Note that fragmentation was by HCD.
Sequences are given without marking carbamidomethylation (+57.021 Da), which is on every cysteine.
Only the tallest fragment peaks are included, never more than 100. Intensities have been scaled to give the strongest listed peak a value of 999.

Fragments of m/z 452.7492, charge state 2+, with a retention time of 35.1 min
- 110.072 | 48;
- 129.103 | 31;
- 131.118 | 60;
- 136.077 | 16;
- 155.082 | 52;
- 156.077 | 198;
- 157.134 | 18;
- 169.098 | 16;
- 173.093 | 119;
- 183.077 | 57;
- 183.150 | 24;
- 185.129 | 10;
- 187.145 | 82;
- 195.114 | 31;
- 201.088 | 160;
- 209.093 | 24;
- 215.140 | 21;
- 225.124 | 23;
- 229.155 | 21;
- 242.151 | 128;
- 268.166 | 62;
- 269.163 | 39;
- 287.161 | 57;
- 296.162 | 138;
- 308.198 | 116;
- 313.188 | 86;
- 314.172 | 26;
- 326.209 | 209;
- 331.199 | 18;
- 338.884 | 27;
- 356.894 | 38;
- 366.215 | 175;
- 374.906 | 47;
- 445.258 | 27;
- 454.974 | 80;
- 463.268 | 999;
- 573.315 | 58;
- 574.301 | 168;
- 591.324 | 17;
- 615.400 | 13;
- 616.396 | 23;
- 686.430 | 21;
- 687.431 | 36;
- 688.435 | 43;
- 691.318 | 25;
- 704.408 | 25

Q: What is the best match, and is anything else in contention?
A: {"EALQPPIH": "confident, 99%"}

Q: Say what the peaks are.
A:
110.072: imm H
156.077: y1
157.134: int AL-CO
173.093: a2
183.077: b2-H2O
185.129: int AL
195.114: int PP
201.088: b2
242.151: int LQ
269.163: y2
308.198: int PPI
313.188: int ALQ
314.172: b3
366.215: y3
445.258: y4-H2O
463.268: y4
574.301: y5-NH3
591.324: y5
704.408: y6